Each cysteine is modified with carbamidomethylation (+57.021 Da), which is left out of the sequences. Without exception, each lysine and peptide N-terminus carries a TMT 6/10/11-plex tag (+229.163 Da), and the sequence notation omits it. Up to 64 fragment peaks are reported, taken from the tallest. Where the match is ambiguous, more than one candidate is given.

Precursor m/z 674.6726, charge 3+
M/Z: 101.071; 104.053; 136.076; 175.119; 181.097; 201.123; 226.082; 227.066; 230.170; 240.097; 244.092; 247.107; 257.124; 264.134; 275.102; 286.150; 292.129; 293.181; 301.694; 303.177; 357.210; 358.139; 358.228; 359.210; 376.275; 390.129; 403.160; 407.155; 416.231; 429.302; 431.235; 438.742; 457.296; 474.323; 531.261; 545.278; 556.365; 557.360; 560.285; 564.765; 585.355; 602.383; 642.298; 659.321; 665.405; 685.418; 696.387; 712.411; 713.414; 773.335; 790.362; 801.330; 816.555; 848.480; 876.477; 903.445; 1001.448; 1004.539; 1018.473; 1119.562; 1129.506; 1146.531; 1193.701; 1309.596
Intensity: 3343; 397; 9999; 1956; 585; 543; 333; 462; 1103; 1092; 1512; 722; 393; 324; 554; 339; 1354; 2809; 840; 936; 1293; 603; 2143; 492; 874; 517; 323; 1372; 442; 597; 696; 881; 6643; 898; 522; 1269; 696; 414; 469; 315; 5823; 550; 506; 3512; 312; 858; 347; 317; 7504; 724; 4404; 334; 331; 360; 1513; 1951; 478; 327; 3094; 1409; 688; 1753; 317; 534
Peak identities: y(1) +R at 175.119, y(2) +Q at 303.177, y(3) +Q at 431.235, y(4) +N at 545.278, y(5) +N at 659.321, y(6) +M at 790.362, y(7) +I at 903.445, y(8) +D at 1018.473, y(9) +Q at 1146.531, y(10) +Y at 1309.596, b(2) +GA at 358.228, b(3) +V at 457.296, b(4) +Q at 585.355, b(5) +Q at 713.414, b(6) +Y at 876.477, b(7) +Q at 1004.539, b(8) +D at 1119.562, y(2)-NH3 at 286.150, y(5)-NH3 at 642.298, y(6)-NH3 at 773.335, y(8)-NH3 at 1001.448, y(9)-NH3 at 1129.506, y(9)-H2O++ at 564.765, b(5)-NH3 at 696.387, a(3) at 429.302, a(4) at 557.360, a(5) at 685.418, a(6) at 848.480, internal QD at 244.092, internal QQ at 257.124, internal QY-CO at 264.134, internal QY at 292.129, internal YQD at 407.155, Q immonium at 101.071, M immonium at 104.053, Y immonium at 136.076, whole tag at 230.170
Best hit: GAVQQYQDIMNNQQR [99%]
Modifications: only the fixed ones
Molecular formula: C81[13C]4H137N26[15N]O28S
Monoisotopic mass: 2020.9952 Da
Bonds covered: 13 of 14
Precursor neutral mass: 2020.996 Da
Order taken from the database: G1-A2

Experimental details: Sample from Oceanidesulfovibrio marinus. Conditions of this sample: run type: fraction series; strain: CS1; material: cells. Enzymatic digestion was performed using trypsin. Fragmentation: HCD; instrument: Q Exactive Plus.